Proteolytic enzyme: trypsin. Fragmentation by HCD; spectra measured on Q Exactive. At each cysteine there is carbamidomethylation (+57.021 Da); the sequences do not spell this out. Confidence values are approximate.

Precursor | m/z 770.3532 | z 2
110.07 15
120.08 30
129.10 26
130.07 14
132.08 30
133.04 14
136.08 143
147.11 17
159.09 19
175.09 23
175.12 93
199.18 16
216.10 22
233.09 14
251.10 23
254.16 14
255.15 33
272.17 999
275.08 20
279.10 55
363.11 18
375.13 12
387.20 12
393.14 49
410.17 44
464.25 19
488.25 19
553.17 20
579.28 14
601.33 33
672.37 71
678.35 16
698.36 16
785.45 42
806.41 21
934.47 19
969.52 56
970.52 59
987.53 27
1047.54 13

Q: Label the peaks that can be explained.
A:
ion	m/z
imm C(cam)	133.04
imm Y	136.08
imm W	159.09
y1	175.12
a2	251.10
y2-18	254.16
y2-17	255.15
y2	272.17
internal-NC	275.08
b2	279.10
internal-CW[Oxidation]	363.11
b3-18	375.13
y3	387.20
b3	393.14
y4	488.25
b4	553.17
y5	601.33
y6	672.37
y7	785.45
y8-18	969.52
y8-18 M+1	970.52
y8	987.53

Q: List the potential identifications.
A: YDNCW[Oxidation]LALTDPR
Match confidence: 0.90

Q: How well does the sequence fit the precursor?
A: Against the calculated m/z of 770.3485, the error is +6.1 ppm.